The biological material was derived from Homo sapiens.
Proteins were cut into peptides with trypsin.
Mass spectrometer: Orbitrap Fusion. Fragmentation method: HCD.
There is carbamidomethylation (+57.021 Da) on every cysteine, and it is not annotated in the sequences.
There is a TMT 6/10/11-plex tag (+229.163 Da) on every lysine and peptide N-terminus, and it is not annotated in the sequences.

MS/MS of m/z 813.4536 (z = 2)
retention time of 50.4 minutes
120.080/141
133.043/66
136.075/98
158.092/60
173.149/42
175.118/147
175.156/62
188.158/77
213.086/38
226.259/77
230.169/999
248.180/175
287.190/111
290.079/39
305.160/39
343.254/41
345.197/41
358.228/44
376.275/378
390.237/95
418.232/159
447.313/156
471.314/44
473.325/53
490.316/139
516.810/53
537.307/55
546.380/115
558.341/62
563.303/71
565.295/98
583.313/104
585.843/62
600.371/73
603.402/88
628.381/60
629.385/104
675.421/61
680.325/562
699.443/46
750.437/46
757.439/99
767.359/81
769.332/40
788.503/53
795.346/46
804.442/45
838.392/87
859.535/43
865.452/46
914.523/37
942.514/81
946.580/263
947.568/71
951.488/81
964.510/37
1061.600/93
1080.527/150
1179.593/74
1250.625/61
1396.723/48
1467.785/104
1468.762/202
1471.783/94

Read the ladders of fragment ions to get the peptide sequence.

Converting the precursor at m/z 813.4536 (2+) to neutral mass gives 1624.893 Da.

The y series is read from the C-terminus and starts from water plus a proton (19.018):
y1 376.275: +357.257 = K(+229.16)
y2 447.313: +71.038 = A
y3 546.380: +99.067 = V
y4 675.421: +129.041 = E
y5 788.503: +113.082 = L/I
y6 859.535: +71.032 = A
y7 946.580: +87.045 = S
y8 1061.600: +115.020 = a mass that would fit D
From the last y ion to the whole peptide (MH+): 564.30 = an unresolved gap

The b series goes from the N-terminus, and its starting value is a proton (1.007):
b1 287.190: +286.183 = G with the terminal +229.16
b2 418.232: +131.042 = M
b3 565.295: +147.063 = F
b4 680.325: +115.030 = a mass that would fit D
b5 767.359: +87.034 = S
b6 838.392: +71.033 = A
b7 951.488: +113.096 = L/I
b8 1080.527: +129.039 = E
b9 1179.593: +99.066 = V
b10 1250.625: +71.032 = A
Remainder from the last b ion to MH+ minus water: 357.26 = K(+229.16)

So far the sequence reads GMF{115.030}SALEVAK, with masses in place of the unread parts. Any L could be I.

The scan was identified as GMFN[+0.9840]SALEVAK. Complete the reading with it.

115.030 = N[+0.9840] (calculated 115.027)
The peptide's calculated mass is 1624.890 Da.

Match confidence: 99%
Fragment assignments:
230.169,tag ion
680.325,b4+
376.275,y1+
946.580,y7+
418.232,b2+
447.313,y2+
1080.527,b8+
120.080,F immonium
546.380,y3+
287.190,b1+
565.295,b3+
390.237,a2+
1061.600,y8+
838.392,b6+
951.488,b7+
767.359,b5+
1179.593,b9+
675.421,y4+
1250.625,b10+
537.307,a3+
788.503,y5+
804.442,precursor-H2O++
859.535,y6+